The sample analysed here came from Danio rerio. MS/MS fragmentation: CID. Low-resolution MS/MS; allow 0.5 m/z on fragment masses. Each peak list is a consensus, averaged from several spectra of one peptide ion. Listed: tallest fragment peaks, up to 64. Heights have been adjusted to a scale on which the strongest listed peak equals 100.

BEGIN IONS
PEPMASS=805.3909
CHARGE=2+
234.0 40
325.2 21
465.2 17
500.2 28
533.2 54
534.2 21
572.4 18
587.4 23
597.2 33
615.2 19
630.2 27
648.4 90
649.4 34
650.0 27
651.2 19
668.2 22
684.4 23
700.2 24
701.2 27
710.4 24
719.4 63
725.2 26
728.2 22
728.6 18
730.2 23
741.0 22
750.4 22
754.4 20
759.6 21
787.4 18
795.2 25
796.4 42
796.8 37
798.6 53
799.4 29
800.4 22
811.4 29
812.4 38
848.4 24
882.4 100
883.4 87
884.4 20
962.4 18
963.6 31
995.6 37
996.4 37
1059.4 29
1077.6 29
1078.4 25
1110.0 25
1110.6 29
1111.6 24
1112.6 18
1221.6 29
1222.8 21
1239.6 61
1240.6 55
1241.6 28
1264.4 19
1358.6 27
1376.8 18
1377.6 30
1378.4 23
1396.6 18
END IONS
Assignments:
* 882.4 = y7
* 648.4 = y5
* 1239.6 = y10
* 1240.6 = y10+i
* 533.2 = y4
* 796.4 = prec-H2O^2
* 234.0 = y2
* 995.6 = y8
* 649.4 = y5+i
* 597.2 = b6-H2O
* 1110.6 = y9
* 1077.6 = b10
* 1059.4 = b10-H2O
* 811.4 = y6
* 1221.6 = y10-H2O
* 500.2 = b5
* 1358.6 = b12-H2O
* 1078.4 = b10+i
* 710.4 = b7-H2O
* 1111.6 = y9+i
* 534.2 = y4+i
* 615.2 = b6
* 962.4 = b9
Top hit: VDGVEDLAYDWISK
Certainty: 0.99
Not ruled out: none in contention
Mods: none | Share of listed intensity explained: 44%